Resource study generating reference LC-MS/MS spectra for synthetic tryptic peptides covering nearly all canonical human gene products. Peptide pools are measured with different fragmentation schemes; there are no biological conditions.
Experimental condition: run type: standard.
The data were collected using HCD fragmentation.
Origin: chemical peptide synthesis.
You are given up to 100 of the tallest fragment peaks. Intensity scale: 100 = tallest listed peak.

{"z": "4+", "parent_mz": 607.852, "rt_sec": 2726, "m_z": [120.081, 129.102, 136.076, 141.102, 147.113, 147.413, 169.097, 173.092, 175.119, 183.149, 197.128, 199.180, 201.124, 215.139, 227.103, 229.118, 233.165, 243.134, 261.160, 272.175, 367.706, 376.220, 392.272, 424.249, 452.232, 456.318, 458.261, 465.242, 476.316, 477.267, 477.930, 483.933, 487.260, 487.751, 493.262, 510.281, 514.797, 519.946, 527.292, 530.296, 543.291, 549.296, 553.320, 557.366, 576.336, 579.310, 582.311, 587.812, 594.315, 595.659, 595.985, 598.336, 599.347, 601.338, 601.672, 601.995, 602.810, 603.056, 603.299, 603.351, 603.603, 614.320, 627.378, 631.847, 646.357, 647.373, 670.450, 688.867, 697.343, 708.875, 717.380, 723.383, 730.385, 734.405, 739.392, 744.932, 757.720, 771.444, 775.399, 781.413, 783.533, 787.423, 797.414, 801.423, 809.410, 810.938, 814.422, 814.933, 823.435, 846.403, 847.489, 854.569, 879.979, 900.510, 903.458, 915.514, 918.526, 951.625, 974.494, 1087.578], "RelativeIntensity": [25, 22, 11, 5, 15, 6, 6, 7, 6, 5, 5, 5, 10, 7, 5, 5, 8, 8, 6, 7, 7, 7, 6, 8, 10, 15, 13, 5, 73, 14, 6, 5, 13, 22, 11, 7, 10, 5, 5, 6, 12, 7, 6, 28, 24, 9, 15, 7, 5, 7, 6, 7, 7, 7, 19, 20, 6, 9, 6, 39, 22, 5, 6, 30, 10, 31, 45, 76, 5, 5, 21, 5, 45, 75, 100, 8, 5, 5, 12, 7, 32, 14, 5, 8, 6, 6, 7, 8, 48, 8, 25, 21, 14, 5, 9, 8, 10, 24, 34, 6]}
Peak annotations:
y1+	147.113
y4+	456.318
y5+	557.366
y6+	670.450
y7+	783.533
y7++	392.272
y8+	854.569
y9+	951.625
y9++	476.316
b4+	527.292
b10++	582.311
b11++	631.847
b12++	688.867
b13++	739.392
b13+++	493.262
b15++	823.435
b15+++	549.296
b16++	879.979
y1-H2O+	129.102
b13-H2O++	730.385
prec-H2O++++	603.351
prec-NH3++++	603.603
internal-PA-CO	141.102
internal-PA	169.097
internal-PV	197.128
internal-LT	215.139
internal-EL	243.134
Putative peptide: RELQVVSHVDVNTPALLTPVLK
Probability: 99%
Intensity explained: 49%